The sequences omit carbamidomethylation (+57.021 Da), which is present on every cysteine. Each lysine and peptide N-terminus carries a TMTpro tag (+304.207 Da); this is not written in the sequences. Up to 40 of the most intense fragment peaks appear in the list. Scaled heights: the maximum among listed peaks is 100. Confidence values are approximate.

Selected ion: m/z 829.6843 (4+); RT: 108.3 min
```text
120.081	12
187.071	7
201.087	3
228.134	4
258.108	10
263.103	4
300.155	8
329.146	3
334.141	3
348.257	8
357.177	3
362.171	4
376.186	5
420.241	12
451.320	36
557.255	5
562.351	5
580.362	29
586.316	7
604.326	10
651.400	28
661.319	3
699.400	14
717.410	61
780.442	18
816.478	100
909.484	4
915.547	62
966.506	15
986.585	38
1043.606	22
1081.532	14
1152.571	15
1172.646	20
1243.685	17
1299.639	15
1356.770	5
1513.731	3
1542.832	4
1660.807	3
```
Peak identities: F immonium at 120.081; int GE at 187.071; int EA at 201.087; int VAG at 228.134; int AGE at 258.108; int FD at 263.103; int ALD at 300.155; int AGEA at 329.146; int FAD at 334.141; int VAGE at 357.177; int FDV at 362.171; int LFD at 376.186; b1 at 420.241; y1 at 451.320; y2-H2O at 562.351; y2 at 580.362; b3-H2O at 586.316; b3 at 604.326; y3 at 651.400; b4-H2O at 699.400; b4 at 717.410; y4 at 780.442; b5 at 816.478; y5 at 909.484; b6 at 915.547; y6 at 966.506; b7 at 986.585; b8 at 1043.606; y7 at 1081.532; y8 at 1152.571; b9 at 1172.646; b10 at 1243.685; y9 at 1299.639; b11 at 1356.770; y11 at 1513.731; b13 at 1542.832; y12 at 1660.807
ID: DPSLVVAGEALDALFDVFADGEEAEK
Chance of being right: 99%
Molecular formula: C136[13C]14H233N29[15N]4O50
Bonds covered: 22 of 25

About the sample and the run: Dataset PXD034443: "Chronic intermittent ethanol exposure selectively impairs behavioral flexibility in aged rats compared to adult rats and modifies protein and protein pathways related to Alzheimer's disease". Source species: Rattus norvegicus. The sample: material: hippocampus; time: young adult (8 weeks old at start); tmt mix: ethanol gavage and water gavage rats; fraction: 22. The proteins were cleaved with trypsin. MS used: Q Exactive HF.